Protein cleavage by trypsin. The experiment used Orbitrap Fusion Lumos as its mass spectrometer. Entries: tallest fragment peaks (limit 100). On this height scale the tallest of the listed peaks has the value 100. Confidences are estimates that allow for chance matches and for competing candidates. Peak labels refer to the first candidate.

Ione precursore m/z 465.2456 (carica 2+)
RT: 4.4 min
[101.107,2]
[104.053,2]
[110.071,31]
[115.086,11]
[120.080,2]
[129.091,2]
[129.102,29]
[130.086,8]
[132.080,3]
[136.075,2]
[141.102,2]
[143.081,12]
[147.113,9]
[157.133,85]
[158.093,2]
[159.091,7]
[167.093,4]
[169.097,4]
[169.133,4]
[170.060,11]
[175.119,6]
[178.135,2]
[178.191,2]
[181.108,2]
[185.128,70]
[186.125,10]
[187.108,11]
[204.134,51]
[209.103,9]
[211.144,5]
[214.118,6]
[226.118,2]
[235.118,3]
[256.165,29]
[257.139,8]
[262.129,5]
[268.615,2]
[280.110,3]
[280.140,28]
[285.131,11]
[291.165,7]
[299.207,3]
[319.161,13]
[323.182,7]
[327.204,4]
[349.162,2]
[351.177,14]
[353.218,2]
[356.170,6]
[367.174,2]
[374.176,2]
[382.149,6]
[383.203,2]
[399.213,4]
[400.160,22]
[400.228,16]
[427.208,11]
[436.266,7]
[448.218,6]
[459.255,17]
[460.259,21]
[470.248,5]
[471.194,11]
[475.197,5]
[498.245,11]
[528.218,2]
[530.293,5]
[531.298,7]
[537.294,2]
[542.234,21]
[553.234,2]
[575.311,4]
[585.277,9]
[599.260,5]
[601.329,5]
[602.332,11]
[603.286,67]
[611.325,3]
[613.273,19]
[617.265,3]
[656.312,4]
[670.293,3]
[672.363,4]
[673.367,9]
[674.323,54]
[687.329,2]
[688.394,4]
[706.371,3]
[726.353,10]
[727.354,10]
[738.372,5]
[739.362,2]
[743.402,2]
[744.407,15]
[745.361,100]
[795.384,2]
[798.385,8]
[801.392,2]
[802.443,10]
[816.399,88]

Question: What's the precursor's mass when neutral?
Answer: Subtract 1.00728 from the m/z and multiply the result by 2: 928.477 Da.

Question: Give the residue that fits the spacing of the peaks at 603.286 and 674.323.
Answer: The residue matching the gap of 71.037 is alanine (A), residue mass 71.037.

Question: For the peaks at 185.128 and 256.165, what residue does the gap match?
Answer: The residue matching the gap of 71.037 is alanine (A), residue mass 71.037.

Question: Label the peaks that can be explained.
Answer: y1 +K (147.113), y2 +G (204.134), y3 +D (319.161), y5 +HF (603.286), y6 +A (674.323), y7 +A (745.361), y8 +A (816.399), b2 +LA (185.128), b3 +A (256.165), b4 +A (327.204), b6 +HF (611.325), b7 +D (726.353), y1-H2O (129.102), y1-NH3 (130.086), y2-H2O (186.125), y2-NH3 (187.108), y4-H2O (448.218), y5-H2O (585.277), y6-H2O (656.312), y7-H2O (727.354), y8-H2O (798.385), a2 (157.133), a4 (299.207), internal AA-CO (115.086), internal AA (143.081), internal AH-CO (181.108), internal AH (209.103), internal AAA (214.118), internal HF-CO (257.139), internal AAH (280.140), internal HF (285.131), internal AAAH (351.177), internal AHF (356.170), internal HFD (400.160), internal AAHF (427.208), imm(K) (101.107), imm(H) (110.071), imm(F) (120.080)

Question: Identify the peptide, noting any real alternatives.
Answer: LAAAHFDGK
Match confidence: 99%

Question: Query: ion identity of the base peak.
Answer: It is y7 at m/z 745.361: the last 7 residues (AAHFDGK), charge 1+.

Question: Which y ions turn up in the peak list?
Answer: y1, y2, y3, y5, y6, y7 and y8.

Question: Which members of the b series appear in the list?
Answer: b2, b3, b4, b6 and b7.